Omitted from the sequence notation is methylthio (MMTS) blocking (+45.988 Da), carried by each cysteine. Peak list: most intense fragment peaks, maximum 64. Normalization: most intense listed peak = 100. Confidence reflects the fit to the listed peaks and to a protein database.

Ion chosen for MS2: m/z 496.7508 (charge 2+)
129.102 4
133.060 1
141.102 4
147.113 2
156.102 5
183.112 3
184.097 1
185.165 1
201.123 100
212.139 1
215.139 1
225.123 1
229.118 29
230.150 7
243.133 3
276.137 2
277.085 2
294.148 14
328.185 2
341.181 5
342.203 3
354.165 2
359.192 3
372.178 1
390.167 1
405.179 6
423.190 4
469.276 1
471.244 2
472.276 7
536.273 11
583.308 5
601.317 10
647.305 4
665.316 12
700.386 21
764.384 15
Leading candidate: DIVELEM(ox)K (0.99)
Modified residues: oxidation on M7; Chemical formula: C42H73N9O16S; Precursor mass error: -2.6 ppm; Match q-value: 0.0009; Organism: Marchantia polymorpha; Stretches of unproven order: D1-I2
Ion assignments: 129.102 -> y(1)-H2O | 147.113 -> y(1) | 201.123 -> a(2) | 215.139 -> int EL-CO | 225.123 -> int EL-H2O | 229.118 -> b(2) | 230.150 -> y(2)-CH4SO | 243.133 -> int EL | 276.137 -> y(2)-H2O | 277.085 -> int EM(ox) | 294.148 -> y(2) | 328.185 -> b(3) | 342.203 -> int IVE | 354.165 -> int ELE-H2O | 359.192 -> y(3)-CH4SO | 372.178 -> int ELE | 390.167 -> int LEM(ox) | 405.179 -> y(3)-H2O | 423.190 -> y(3) | 471.244 -> int VELE | 472.276 -> y(4)-CH4SO | 536.273 -> y(4) | 601.317 -> y(5)-CH4SO | 647.305 -> y(5)-H2O | 665.316 -> y(5) | 700.386 -> y(6)-CH4SO | 764.384 -> y(6)

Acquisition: The sample derives from Marchantia polymorpha. Peptides were generated by digestion with trypsin. Fragment spectra were generated by HCD and measured on Orbitrap Exploris 480.